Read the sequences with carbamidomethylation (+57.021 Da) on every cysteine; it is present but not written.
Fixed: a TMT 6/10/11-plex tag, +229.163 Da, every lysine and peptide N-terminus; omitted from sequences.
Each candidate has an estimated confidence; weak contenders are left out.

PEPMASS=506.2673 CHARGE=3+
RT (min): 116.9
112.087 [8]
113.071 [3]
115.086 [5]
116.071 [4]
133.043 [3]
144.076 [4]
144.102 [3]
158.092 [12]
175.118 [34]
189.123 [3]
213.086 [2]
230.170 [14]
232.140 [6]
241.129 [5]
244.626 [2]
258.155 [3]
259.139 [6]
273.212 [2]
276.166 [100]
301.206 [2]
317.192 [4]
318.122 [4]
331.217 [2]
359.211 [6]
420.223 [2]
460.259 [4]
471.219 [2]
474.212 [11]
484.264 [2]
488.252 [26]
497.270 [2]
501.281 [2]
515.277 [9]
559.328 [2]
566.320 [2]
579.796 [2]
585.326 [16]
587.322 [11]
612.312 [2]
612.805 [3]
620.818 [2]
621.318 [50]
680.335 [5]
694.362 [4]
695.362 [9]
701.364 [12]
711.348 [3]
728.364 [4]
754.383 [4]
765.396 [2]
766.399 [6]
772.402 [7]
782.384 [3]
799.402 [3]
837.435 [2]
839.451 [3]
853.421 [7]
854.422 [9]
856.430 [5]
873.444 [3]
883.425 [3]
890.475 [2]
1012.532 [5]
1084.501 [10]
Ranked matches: {"EEVNATRPDTR": "secure"}
Theoretical neutral mass: 1515.7844 Da
Organism: Chlamydomonas reinhardtii
Measured neutral mass: 1515.780 Da
Peak annotations: 276.166 = y(2) | 621.318 = b(9)^2 | 175.118 = y(1) | 488.252 = b(2) | 230.170 = tag ion | 158.092 = y(1)-NH3 | 701.364 = b(4) | 587.322 = b(3) | 515.277 = b(7)^2 | 112.087 = imm. R-NH3 | 772.402 = b(5) | 359.211 = b(1) | 259.139 = y(2)-NH3 | 856.430 = b(6)-NH3 | 1012.532 = b(7)-NH3 | 460.259 = a(2) | 728.364 = y(6)-NH3 | 258.155 = y(2)-H2O | 799.402 = y(7)-NH3 | 612.805 = b(9)-NH3^2 | 873.444 = b(6) | 244.626 = y(4)^2 | 331.217 = a(1) | 559.328 = a(3) | 471.219 = y(4)-NH3 | 612.312 = b(9)-H2O^2 | 579.796 = y(10)^2 | 213.086 = PD internal

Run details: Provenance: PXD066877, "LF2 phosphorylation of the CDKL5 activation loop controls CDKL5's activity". Organism of origin: Chlamydomonas reinhardtii. The study asks how the kinase CDKL5 (LF5) is activated by LF2 and how its loss changes cilia in Chlamydomonas. Purified flagella from wild type and lf5 mutant cells, along with CDKL5 mutant and rescued strains, were compared by TMT-labelled proteomics and phosphoproteomics. Each run holds a TMT mix of several strains. The sample: method: TMT 6-plex, Q Exactive Plus. For digestion, trypsin was used. How were the ions fragmented? By HCD.